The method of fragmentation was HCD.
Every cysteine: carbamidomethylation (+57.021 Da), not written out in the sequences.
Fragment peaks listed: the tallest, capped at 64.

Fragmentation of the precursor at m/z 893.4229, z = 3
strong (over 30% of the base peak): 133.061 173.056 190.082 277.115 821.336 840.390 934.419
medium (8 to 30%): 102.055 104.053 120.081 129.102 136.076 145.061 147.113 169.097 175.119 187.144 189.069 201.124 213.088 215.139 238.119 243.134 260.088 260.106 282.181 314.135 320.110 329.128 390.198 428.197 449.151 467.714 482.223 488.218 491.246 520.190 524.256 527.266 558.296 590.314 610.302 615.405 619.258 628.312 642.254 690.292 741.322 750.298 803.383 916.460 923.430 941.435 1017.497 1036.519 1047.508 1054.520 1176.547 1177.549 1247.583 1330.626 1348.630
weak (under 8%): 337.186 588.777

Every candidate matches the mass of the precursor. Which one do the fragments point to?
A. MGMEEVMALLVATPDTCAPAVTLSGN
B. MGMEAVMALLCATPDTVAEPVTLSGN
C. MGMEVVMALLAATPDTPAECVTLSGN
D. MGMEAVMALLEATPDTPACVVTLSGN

D, i.e. MGMEAVMALLEATPDTPACVVTLSGN.

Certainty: near certain
Identified fragments: 133.06 (y1+), 277.12 (y3+), 934.42 (b9+), 190.08 (y2+), 821.34 (b8+), 173.06 (y2-NH3+), 619.26 (b6+), 314.14 (internal TPD), 527.27 (internal PACVV), 243.13 (internal LE), 428.20 (internal PACV), 491.25 (y5+), 329.13 (internal PAC), 1047.51 (b10+), 215.14 (internal TL), 104.05 (Imm-M), 390.20 (y4+), 520.19 (b5+), 102.06 (Imm-E), 189.07 (b2+), 1330.63 (y13+), 628.31 (internal PACVVT), 750.30 (b7+), 201.12 (internal VT), 213.09 (internal PD), 1177.55 (b11+ isotope), 449.15 (b4+), 1176.55 (b11+), 482.22 (internal PDTPA), 187.14 (internal TL-CO), 642.25 (internal PDTPAC), 320.11 (b3+), 590.31 (y6+), 1247.58 (b12+), 1017.50 (y10+), 145.06 (internal SG), 169.10 (internal PA), 260.11 (internal CV), 1348.63 (b13+), 260.09 (y3-NH3+)